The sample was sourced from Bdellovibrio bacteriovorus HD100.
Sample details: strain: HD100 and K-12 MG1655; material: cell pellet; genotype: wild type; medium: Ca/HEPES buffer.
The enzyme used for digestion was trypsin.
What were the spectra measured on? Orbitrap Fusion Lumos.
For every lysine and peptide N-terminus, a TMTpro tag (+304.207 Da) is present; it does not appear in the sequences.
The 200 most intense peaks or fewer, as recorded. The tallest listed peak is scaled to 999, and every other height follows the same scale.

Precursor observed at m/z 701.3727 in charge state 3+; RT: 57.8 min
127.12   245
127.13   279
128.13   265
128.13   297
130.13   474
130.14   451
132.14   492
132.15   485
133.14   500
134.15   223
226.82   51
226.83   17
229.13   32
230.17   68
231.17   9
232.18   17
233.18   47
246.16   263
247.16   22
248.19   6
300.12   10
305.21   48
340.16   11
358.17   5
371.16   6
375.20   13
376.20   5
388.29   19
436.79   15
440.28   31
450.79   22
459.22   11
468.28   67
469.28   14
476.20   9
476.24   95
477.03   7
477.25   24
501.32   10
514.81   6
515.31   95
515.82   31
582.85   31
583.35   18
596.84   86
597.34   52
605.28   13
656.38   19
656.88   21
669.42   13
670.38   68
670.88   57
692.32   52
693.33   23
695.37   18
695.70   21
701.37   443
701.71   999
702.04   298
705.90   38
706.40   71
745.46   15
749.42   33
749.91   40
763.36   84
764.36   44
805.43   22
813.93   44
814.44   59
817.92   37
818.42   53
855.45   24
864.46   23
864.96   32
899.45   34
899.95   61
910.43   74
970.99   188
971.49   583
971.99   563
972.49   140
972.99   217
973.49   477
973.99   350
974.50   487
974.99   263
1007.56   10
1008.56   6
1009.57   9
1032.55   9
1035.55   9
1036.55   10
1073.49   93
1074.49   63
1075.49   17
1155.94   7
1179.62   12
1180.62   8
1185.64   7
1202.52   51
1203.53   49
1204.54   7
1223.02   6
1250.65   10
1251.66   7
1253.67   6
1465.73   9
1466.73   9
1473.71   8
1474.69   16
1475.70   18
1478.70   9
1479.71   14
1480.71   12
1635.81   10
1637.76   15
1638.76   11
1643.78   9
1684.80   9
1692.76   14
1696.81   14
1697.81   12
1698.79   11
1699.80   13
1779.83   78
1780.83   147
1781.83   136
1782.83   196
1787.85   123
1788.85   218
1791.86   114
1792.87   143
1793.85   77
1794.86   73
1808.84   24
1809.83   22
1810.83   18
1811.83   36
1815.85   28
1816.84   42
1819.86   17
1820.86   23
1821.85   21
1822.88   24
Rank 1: YKEYFASETEAR, 99%
Calculated monoisotopic mass: 2101.0977 Da
Precursor error: -0.7 ppm
Share of listed intensity explained: 57%
Backbone bonds with an ion: 10 of 11
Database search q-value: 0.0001
Protein: NADP-dependent malic enzyme (B9G79_09885, A0A1Z3N8R4)
Species: Bdellovibrio bacteriovorus
Precursor neutral mass: 2101.096 Da
Ions assigned:
mz,ion
246.16,y2
375.20,y3
476.24,y4
605.28,y5
692.32,y6
763.36,y7
910.43,y8
1073.49,y9
1202.52,y10
817.92,y11++
468.28,b1
450.79,b2++
515.31,b3++
596.84,b4++
670.38,b5++
705.90,b6++
749.42,b7++
813.93,b8++
864.46,b9++
229.13,y2-NH3
358.17,y3-NH3
459.22,y4-NH3
805.43,b8-NH3++
855.45,b9-H2O++
440.28,a1
695.37,prec-H2O+++
701.37,prec+++
305.21,cleaved tag
127.12,reporter ion
127.13,reporter ion
128.13,reporter ion
128.13,reporter ion
130.13,reporter ion
130.14,reporter ion
132.14,reporter ion
132.15,reporter ion
133.14,reporter ion
134.15,reporter ion
247.16,y2 M+1
376.20,y3 M+1
469.28,b1 M+1
477.25,y4 M+1
515.82,b3++ M+1
597.34,b4++ M+1
670.88,b5++ M+1
693.33,y6 M+1
695.70,prec-H2O+++ M+1
701.71,prec+++ M+1
702.04,prec+++ M+2
749.91,b7++ M+1
764.36,y7 M+1
814.44,b8++ M+1
818.42,y11++ M+1
864.96,b9++ M+1
1074.49,y9 M+1
1075.49,y9 M+2
1203.53,y10 M+1
1204.54,y10 M+2